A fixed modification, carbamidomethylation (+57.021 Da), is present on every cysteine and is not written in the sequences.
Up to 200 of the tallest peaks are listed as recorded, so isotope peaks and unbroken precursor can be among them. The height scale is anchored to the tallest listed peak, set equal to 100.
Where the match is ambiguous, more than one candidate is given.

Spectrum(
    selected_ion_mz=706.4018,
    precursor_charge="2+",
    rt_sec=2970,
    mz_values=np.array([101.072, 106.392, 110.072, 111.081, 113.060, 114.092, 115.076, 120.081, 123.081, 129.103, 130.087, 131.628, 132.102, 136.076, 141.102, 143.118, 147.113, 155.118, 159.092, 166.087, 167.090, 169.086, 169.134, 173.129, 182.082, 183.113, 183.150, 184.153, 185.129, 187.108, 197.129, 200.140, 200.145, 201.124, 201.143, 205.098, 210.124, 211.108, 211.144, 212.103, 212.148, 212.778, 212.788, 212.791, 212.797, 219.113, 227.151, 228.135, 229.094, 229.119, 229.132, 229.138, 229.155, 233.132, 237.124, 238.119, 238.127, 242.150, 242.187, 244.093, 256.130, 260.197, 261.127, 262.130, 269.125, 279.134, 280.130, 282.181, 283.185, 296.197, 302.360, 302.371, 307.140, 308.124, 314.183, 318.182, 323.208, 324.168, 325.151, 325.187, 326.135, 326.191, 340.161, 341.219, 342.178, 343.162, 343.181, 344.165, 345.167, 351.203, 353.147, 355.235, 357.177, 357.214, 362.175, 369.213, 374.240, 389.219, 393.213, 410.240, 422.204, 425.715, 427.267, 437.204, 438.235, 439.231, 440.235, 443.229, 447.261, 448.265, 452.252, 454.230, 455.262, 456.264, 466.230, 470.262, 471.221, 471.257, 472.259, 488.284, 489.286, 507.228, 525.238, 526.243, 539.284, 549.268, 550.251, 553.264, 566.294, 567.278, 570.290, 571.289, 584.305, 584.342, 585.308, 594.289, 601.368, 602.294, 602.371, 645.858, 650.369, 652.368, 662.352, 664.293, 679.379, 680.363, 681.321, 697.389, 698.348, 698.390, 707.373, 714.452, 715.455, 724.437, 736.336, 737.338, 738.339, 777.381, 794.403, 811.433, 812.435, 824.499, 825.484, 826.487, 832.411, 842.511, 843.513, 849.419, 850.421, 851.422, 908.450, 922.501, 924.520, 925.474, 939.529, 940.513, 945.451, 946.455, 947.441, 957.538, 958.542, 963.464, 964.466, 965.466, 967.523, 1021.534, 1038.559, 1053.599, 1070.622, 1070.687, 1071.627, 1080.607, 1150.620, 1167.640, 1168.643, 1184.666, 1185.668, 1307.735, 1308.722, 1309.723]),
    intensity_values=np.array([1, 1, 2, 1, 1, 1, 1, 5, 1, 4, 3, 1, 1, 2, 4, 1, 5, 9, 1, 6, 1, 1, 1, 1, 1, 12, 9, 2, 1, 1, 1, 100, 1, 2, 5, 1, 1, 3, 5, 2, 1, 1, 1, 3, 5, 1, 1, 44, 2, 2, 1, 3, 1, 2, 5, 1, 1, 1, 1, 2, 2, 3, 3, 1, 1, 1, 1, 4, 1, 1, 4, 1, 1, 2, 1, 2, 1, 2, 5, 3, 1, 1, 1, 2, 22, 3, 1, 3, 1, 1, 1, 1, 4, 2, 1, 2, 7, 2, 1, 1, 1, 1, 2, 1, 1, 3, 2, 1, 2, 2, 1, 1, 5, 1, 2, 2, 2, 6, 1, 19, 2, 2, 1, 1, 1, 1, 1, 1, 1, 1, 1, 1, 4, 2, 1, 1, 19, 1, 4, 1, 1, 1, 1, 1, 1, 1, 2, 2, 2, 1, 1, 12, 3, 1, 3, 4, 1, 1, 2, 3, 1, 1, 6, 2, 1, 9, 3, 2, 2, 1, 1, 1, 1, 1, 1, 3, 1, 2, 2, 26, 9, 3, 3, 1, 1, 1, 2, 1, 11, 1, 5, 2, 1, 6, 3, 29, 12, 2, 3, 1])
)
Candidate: NINLDQLLNNLK (confidence 0.99)
PTMs: none
Matched intensity: 67%
Backbone bonds with an ion: 10 of 11
Termini: one end was not made by the enzyme
Stretches of unproven order: N1-I2
Identified fragments:
101.072,imm(Q)
129.103,y1-H2O
130.087,y1-NH3
147.113,y1
200.140,a2
201.124,internal LD-CO
201.143,a2 iso1
210.124,b2-H2O
211.108,b2-NH3
228.135,b2
229.094,internal NN
229.119,internal LD
242.150,internal QL
242.187,y2-H2O
244.093,internal DQ
260.197,y2
314.183,a3
324.168,b3-H2O
325.151,b3-NH3
341.219,internal INL
342.178,b3
343.162,internal NLD
343.181,b3 iso1
355.235,internal QLL
357.177,internal LDQ
357.214,y3-NH3
374.240,y3
427.267,a4
438.235,b4-NH3
455.262,b4
456.264,b4 iso1
470.262,internal LDQL
471.221,internal NLDQ
471.257,y4-NH3
472.259,y4-NH3 iso1
488.284,y4
489.286,y4 iso1
553.264,b5-NH3
570.290,b5
571.289,b5 iso1
584.342,y5-NH3
601.368,y5
602.371,y5 iso1
681.321,b6-NH3
697.389,precursor-H2O 2+
698.348,b6
714.452,y6
715.455,y6 iso1
794.403,b7-NH3
811.433,b7
812.435,b7 iso1
825.484,y7-NH3
826.487,y7-NH3 iso1
842.511,y7
843.513,y7 iso1
924.520,b8
939.529,y8-H2O
940.513,y8-NH3
957.538,y8
958.542,y8 iso1
1021.534,b9-NH3
1038.559,b9
1053.599,y9-NH3
1070.622,y9
1071.627,y9 iso1
1167.640,y10-NH3
1168.643,y10-NH3 iso1
1184.666,y10
1185.668,y10 iso1

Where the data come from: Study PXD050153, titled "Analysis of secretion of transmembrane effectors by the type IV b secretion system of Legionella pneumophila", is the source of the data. Sampled organism(s): Legionella pneumophila. Digest: trypsin. Precursors were fragmented using HCD; instrument: Q Exactive.